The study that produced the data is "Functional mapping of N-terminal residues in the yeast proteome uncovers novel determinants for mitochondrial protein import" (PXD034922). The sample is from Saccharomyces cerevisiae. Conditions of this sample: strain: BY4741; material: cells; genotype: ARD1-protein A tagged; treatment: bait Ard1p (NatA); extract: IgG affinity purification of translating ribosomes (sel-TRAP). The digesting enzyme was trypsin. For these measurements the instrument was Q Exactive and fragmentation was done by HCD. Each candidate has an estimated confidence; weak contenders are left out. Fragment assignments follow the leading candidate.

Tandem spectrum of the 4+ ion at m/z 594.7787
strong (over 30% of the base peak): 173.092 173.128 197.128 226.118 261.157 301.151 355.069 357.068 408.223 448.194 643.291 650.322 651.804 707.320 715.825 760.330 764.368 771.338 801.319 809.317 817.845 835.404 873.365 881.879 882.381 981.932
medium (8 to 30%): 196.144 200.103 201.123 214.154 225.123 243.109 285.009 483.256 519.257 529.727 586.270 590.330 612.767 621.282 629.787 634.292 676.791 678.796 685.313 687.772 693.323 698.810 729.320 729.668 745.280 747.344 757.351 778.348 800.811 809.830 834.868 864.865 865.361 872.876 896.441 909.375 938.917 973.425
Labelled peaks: no ion series assigned
Peptide call: unassigned